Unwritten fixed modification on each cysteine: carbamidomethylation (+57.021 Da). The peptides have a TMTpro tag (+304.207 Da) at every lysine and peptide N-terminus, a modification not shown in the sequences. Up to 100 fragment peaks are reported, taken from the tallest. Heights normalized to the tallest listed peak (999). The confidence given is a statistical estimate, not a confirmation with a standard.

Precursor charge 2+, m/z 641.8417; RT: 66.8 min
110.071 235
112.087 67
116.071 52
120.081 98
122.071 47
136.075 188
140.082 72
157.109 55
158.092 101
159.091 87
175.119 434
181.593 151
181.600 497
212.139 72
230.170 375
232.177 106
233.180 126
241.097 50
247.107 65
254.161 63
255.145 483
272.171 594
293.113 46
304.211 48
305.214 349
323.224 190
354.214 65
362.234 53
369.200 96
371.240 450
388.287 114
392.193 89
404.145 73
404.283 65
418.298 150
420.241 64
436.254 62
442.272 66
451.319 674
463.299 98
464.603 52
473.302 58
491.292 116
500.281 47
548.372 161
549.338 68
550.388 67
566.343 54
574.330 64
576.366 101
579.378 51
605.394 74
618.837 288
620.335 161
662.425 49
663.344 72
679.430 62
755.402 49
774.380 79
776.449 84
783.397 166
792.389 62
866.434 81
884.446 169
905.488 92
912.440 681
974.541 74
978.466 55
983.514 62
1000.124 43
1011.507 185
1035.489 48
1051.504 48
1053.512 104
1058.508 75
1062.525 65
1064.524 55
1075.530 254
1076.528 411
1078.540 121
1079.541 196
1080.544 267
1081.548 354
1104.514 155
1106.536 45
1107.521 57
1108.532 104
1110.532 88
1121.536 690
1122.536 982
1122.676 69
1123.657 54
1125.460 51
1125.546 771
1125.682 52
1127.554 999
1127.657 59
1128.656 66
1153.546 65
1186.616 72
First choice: WT(fo)YEVPR - good, 90%
PTMs: formylation on T2; Chemical formula: C54[13C]7H88N12[15N]2O16; Precursor mass error: +0.8 ppm; Bonds covered: 6 of 6; Protein: UDP-glucuronosyltransferase (Ugt2b36, Q3UEP4); Protein positions: 97-103; Protein's organism: Mus musculus; Observed mass: 1281.669 Da
Fragment ions:
imm R-NH3: 112.087
imm Y: 136.075
y1-H2O: 157.109
y1-NH3: 158.092
imm W: 159.091
y1: 175.119
y2-H2O: 254.161
y2-NH3: 255.145
y2: 272.171
tag ion: 305.214
y3-NH3: 354.214
y3: 371.240
a1: 463.299
b1: 491.292
y4: 500.281
b2: 620.335
y5: 663.344
a3: 755.402
y6-H2O: 774.380
b3: 783.397
y6: 792.389
a4: 884.446
b4: 912.440
a5: 983.514
b5: 1011.507

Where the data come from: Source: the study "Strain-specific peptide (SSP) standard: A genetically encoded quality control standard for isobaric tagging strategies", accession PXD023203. Taxonomy: Mus musculus. A TMTpro 16-plex reference sample built from liver proteomes of eight genetically divergent mouse strains serves as a standard to measure reporter-ion interference, using peptides carrying strain-specific missense variants. The same mixed standard was injected in triplicate with three acquisition methods (high-resolution MS2, SPS-MS3, real-time-search MS3), each with and without FAIMS ion mobility. Experimental condition: material: liver; mixed channels: liver from 8 mouse strains (129S1/SvImJ, A/J, C57BL/6J, CAST/EiJ, NOD/ShiLtJ, NZO/HlLtJ, PWK/PhJ, WSB/EiJ). Cleavage enzyme: trypsin. MS2 spectra: HCD, acquired on Orbitrap Eclipse.